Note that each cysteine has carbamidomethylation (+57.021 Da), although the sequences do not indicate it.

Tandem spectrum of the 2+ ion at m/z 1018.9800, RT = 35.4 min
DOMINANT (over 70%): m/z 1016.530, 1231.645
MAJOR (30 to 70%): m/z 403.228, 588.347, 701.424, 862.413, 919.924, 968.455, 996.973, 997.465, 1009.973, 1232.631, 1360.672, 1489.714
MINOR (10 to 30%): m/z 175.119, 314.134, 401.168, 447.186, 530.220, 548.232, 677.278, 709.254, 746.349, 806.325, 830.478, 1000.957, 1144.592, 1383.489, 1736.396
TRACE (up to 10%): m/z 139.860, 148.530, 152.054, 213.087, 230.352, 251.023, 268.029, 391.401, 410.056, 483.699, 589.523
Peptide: TPDSFEESQGEEIGKVER 0.99
Error: +5.9 ppm; Protein match: F-actin-uncapping protein LRRC16A (CARMIL1, Q5VZK9); Observed mass: 2035.945 Da; Stretches of unproven order: G10-E11, G14-K15, V16-E17
Fragment matches: 1016.530: y9, 1231.645: y11, 588.347: y5, 1360.672: y12, 1009.973: precursor-H2O++, 919.924: y16++, 1489.714: y13, 862.413: y15++, 968.455: y17++, 701.424: y6, 403.228: y3, 830.478: y7, 1144.592: y10, 401.168: b4, 175.119: y1, 677.278: b6, 530.220: b5-H2O, 806.325: b7, 314.134: b3, 548.232: b5, 447.186: int(PDSF), 213.087: int(PD)

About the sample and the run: Organism of origin: Homo sapiens. Protein cleavage by trypsin. The spectra were recorded with HCD fragmentation.